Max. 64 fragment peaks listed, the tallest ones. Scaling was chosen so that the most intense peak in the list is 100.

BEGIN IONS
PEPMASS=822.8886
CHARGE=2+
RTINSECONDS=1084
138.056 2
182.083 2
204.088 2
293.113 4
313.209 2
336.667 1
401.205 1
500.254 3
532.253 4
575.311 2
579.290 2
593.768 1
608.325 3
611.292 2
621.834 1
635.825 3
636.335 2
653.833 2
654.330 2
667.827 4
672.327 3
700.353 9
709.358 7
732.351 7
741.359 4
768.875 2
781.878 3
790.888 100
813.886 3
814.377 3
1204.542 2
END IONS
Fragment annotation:
182.083 → y1
313.209 → b2
672.327 → b5
532.253 → b8(2+)
611.292 → b10(2+)
667.827 → b11(2+)
732.351 → b12(2+)
293.113 → y2-H2O
608.325 → b5-CH4SO
1204.542 → b10-NH3
790.888 → p-CH4SO(2+)
813.886 → p-H2O(2+)
814.377 → p-NH3(2+)
ID: RRPM(ox)DVYETGIEY
Posterior probability: 98%
Other possibilities: none
Modified residues: oxidation on M4
Mass error: +0.8 ppm
Matched intensity: 75%
Taxon: Mus musculus

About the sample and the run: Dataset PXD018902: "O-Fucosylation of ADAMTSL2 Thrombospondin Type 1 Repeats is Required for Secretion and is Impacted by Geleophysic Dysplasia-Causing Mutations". organism=Mus musculus. The sample: strain: HEK293T (expression host); material: purified recombinant ADAMTSL2-Myc-6xHis protein. Proteins were cut into peptides with chymotrypsin. Which instrument and fragmentation? Q Exactive and HCD.